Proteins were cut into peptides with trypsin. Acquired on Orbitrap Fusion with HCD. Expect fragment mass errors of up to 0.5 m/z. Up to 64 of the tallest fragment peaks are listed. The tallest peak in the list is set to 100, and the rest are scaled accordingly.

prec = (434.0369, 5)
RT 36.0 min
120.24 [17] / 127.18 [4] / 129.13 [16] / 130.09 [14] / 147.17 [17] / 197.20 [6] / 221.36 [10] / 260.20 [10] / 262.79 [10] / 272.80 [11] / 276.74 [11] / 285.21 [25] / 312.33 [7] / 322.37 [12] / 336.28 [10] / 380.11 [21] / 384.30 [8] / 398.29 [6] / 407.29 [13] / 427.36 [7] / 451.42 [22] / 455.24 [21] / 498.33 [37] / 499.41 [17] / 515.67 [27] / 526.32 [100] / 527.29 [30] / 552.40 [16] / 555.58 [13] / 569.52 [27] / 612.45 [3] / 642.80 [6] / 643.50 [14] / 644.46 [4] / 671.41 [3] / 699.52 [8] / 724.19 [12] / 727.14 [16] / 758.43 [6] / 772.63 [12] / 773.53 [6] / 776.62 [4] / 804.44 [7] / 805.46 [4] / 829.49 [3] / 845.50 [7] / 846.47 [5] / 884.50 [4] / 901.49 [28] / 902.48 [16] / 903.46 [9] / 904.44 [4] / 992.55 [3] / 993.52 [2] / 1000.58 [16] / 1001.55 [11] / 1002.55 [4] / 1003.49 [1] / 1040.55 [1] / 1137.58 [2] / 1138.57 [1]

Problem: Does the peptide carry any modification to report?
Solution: Negative.

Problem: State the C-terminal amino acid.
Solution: Lysine (K)

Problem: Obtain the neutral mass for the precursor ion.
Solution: 2165.148 Da, obtained as 5 × (m/z − 1.00728).

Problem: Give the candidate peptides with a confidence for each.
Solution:
  AGRPSGPPGRLQFSDVHFLK (confidence 99%)

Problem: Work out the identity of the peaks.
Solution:
y1 147.17
y2 260.20
y3 407.29
y4++ 272.80
y5 643.50
y5++ 322.37
y6 758.43
y7 845.50
y8 992.55
y12++ 724.19
y13++ 772.63
b2 129.13
b3 285.21
b6 526.32
b7++ 312.33
a6 498.33
imm F 120.24
y5 isotope 644.46
y7 isotope 846.47